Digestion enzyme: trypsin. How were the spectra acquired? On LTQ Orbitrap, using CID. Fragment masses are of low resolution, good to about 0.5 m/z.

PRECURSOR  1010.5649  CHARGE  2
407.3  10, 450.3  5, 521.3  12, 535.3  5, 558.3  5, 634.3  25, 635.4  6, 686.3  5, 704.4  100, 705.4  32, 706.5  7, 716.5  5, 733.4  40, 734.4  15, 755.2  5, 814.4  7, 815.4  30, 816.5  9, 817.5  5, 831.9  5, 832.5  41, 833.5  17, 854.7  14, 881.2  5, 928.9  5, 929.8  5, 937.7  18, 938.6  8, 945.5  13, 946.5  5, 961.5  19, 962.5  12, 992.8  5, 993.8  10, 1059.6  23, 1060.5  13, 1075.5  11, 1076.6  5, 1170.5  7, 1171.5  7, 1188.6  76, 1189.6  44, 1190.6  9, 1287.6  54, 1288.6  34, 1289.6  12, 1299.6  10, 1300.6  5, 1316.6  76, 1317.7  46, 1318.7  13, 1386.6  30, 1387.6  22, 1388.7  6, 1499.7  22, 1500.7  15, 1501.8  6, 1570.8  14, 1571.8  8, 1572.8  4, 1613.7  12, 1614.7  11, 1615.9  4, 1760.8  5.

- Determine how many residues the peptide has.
  18 residues.

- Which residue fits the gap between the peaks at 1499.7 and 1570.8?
  Here the gap is 71.1, a match for alanine (A) with its residue mass of 71.0.

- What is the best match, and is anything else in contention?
  VNVHALVVENLQPAEFLK (0.99)

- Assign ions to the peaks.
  {"y6+": 704.4, "b12+": 1316.6, "y10+": 1188.6, "y11+": 1287.6, "b12+ 13C": 1317.7, "y10+ 13C": 1189.6, "b8+ or y7+": 832.5, "b7+": 733.4, "y11+ 13C": 1288.6, "y6+ 13C": 705.4, "b8-NH3+ or y7-NH3+": 815.4, "y12+": 1386.6, "b6+": 634.3, "y9+": 1059.6, "y12+ 13C": 1387.6, "y13+": 1499.7, "b9+": 961.5, "b17++": 937.7, "b7+ 13C": 734.4, "y13+ 13C": 1500.7, "y14+": 1570.8, "y15++": 854.7, "y9+ 13C": 1060.5, "y8+": 945.5, "b5+": 521.3, "b9+ 13C": 962.5, "b15+": 1613.7, "b10+": 1075.5, "b15+ 13C": 1614.7, "y3+": 407.3, "b12-NH3+": 1299.6, "y14+ 13C": 1571.8, "b6+ 13C": 635.4, "y8+ 13C": 946.5, "y6-H2O+": 686.3, "b10+ 13C": 1076.6, "b16+": 1760.8, "b7-NH3+": 716.5, "b12-NH3+ 13C": 1300.6, "b4+": 450.3}

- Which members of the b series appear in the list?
  b4, b5, b6, b7, b9, b10, b12, b15, b16 and b17.